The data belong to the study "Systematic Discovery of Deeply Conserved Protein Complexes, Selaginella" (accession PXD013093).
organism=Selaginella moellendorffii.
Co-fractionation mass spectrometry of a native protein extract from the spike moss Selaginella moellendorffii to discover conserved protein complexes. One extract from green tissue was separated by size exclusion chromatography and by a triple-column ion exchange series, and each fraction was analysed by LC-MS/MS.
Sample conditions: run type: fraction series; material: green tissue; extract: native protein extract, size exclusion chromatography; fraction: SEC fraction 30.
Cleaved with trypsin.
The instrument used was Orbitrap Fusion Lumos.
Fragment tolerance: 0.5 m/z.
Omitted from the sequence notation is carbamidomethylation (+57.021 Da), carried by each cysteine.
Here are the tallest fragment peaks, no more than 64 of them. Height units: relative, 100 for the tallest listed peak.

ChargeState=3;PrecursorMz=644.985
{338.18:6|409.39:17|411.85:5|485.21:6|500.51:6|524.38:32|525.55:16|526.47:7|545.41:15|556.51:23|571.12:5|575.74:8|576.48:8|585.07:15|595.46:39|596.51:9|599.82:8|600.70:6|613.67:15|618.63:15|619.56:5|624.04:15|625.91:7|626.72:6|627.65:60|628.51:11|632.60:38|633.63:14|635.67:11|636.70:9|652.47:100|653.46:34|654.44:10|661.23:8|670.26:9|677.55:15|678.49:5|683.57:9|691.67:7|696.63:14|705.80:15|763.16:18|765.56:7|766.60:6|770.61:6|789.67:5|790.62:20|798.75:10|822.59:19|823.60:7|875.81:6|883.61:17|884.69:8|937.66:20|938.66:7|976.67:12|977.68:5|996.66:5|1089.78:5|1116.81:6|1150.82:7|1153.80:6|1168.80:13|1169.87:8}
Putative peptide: YKEDFSILDGLGADAYR
ID confidence: 0.99
Modified residues: none; Chemical formula: C87H129N21O29; Share of listed intensity explained: 58%; Cleavages seen: 11 of 16; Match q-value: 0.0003; Protein: Beta-glucosidase (SELMODRAFT_88863, D8R942); Residues: 65-81; Taxon: Selaginella moellendorffii; Neutral mass: 1931.933 Da; Stretches of unproven order: Y1-F5, Y16-R17
What each peak is: 409.39 [y(3)], 411.85 [y(8)++], 524.38 [y(4)], 556.51 [b(9)++], 585.07 [b(10)++], 595.46 [y(5)], 596.51 [y(5) 13C], 625.91 [y(12)++], 632.60 [b(11)-H2O++], 652.47 [y(6)], 653.46 [y(6) 13C], 670.26 [b(12)++], 683.57 [b(5)], 696.63 [b(13)-H2O++], 705.80 [b(13)++], 763.16 [b(14)++], 765.56 [y(7)], 770.61 [b(6)], 789.67 [b(15)-H2O++], 798.75 [b(15)++], 822.59 [y(8)], 823.60 [y(8) 13C], 883.61 [b(7)], 884.69 [b(7) 13C], 937.66 [y(9)], 938.66 [y(9) 13C], 996.66 [b(8)], 1168.80 [b(10)], 1169.87 [b(10) 13C]